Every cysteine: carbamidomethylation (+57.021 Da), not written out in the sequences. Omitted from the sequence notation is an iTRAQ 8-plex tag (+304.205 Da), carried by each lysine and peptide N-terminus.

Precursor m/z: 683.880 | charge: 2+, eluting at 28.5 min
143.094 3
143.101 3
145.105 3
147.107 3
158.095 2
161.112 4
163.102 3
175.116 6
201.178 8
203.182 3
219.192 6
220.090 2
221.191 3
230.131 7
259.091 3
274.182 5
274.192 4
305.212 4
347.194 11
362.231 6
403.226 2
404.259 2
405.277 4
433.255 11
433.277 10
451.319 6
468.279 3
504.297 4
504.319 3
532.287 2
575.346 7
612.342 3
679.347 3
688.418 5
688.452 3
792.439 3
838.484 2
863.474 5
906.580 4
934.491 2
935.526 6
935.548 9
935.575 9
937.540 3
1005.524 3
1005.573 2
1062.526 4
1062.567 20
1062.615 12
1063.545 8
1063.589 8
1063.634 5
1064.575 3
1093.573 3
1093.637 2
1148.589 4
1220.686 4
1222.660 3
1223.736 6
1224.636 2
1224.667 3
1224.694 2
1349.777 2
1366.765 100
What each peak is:
| m/z | ion |
|---|---|
| 175.116 | y1 +R |
| 274.192 | y2 +V |
| 403.226 | y3 +E |
| 679.347 | y5 +FE |
| 792.439 | y6 +I |
| 863.474 | y7 +A |
| 934.491 | y8 +A |
| 1005.524 | y9 +A |
| 362.231 | b1 +G |
| 433.277 | b2 +A |
| 504.297 | b3 +A |
| 575.346 | b4 +A |
| 688.418 | b5 +I |
| 1093.573 | b8 +FEE |
| 158.095 | y1-NH3 |
| 405.277 | a2 |
| 305.212 | whole tag |
Ranking:
- GAAAIFEEVR [99%]
Modifications: only the fixed ones | Elemental formula: C54[13C]7H99N16[15N]O18 | Bond coverage: 8 of 9 | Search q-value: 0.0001 | Observed mass: 1365.745 Da | Residues the ladder does not order: F6-E7

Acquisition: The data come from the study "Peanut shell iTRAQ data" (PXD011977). Sample: Arachis hypogaea. Conditions of this sample: run type: fraction series; material: shell; extract: high-pH reversed-phase peptide fraction; itraq channels: mixed treatment conditions. enzyme=trypsin. Data were collected on TripleTOF 5600.